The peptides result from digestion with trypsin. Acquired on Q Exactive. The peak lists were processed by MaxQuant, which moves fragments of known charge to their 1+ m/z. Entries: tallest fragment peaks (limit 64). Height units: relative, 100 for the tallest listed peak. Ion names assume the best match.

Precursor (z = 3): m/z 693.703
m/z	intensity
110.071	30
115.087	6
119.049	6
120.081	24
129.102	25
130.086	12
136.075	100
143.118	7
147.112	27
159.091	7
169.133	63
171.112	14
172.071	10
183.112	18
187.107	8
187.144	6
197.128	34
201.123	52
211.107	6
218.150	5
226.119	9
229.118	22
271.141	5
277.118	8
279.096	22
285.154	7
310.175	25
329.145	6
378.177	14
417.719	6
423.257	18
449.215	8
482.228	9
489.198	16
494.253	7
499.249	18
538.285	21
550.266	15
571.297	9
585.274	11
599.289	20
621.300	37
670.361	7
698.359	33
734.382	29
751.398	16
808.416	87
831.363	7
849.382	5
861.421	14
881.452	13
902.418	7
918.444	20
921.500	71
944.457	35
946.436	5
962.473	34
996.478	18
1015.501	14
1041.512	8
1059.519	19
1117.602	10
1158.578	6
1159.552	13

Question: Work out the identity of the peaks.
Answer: y(1) +K (147.112) | y(2) +Y (310.175) | y(3) +L (423.257) | y(4) +D (538.285) | y(6) +NV (751.398) | y(7) +G (808.416) | y(8) +L (921.500) | b(2) +LG (171.112) | b(5) +YQH (599.289) | b(6) +V (698.359) | b(7) +Y (861.421) | b(8) +T (962.473) | b(9) +P (1059.519) | b(10) +V (1158.578) | y(1)-H2O (129.102) | y(1)-NH3 (130.086) | b(8)-H2O (944.457) | b(9)-H2O (1041.512) | a(2) (143.118) | a(5) (571.297) | a(6) (670.361) | internal PV-CO (169.133) | internal GN (172.071) | internal PV (197.128) | internal DL-CO (201.123) | internal DL (229.118) | internal GNV (271.141) | internal LGN (285.154) | internal NVD (329.145) | imm(H) (110.071) | imm(Y) (136.075)

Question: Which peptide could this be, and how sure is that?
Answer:
1. LGYQHVYTPVLGNVDLYK (99%)

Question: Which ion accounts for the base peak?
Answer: At m/z 136.075: imm(Y), corresponding to the immonium ion of tyrosine.

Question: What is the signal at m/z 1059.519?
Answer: m/z 1059.519 represents b(9), namely the first 9 residues (LGYQHVYTP), charge 1+.